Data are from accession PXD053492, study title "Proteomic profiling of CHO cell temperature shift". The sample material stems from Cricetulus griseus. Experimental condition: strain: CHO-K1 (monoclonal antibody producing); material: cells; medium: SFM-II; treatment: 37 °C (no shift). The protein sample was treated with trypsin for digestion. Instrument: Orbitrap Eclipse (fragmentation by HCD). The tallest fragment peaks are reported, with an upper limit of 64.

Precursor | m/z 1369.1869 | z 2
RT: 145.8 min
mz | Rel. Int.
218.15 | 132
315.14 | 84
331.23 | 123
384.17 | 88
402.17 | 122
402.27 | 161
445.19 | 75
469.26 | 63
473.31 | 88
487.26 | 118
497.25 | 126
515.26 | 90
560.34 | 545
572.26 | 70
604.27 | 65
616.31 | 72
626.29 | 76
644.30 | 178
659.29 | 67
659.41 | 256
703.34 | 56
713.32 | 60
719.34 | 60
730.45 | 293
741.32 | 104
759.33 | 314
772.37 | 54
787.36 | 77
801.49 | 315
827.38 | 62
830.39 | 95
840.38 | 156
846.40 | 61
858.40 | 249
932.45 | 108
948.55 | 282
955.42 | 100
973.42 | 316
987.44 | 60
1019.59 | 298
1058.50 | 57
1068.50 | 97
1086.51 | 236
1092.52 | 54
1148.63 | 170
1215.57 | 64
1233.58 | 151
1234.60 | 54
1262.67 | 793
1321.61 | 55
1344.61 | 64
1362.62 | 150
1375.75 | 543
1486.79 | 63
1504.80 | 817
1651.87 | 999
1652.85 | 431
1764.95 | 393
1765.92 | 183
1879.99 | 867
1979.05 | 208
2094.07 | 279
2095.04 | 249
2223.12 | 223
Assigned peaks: 1651.87 [y16], 1879.99 [y18], 1504.80 [y15], 1262.67 [y13], 560.34 [y6], 1375.75 [y14], 1764.95 [y17], 973.42 [b9], 801.49 [y9], 759.33 [b7], 1019.59 [y11], 730.45 [y8], 948.55 [y10], 2094.07 [y20], 659.41 [y7], 858.40 [b8], 1086.51 [b10], 2223.12 [y21], 1979.05 [y19], 644.30 [b6], 1148.63 [y12], 402.27 [y4], 840.38 [b8-H2O], 1233.58 [b11], 1362.62 [b12], 218.15 [y2], 497.25 [b5-H2O], 331.23 [y3], 402.17 [b4], 487.26 [a5], 741.32 [b7-H2O], 955.42 [b9-H2O], 1068.50 [b10-H2O], 515.26 [b5], 384.17 [b4-H2O], 473.31 [y5], 315.14 [b3], 626.29 [b6-H2O], 445.19 [internal-SLED], 616.31 [a6], 1215.57 [b11-H2O], 1344.61 [b12-H2O], 1486.79 [y15-H2O]
First choice: AGWSLEDVDLFEINEAFAAVSAAIAK
Confidence: 0.99
Elemental formula: C125H189N29O40 | Monoisotopic mass: 2736.3647 Da | Matched intensity: 84% | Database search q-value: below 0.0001 | Taxon: Cricetulus griseus | Neutral mass: 2736.359 Da | Order taken from the database: A1-W3, A25-K26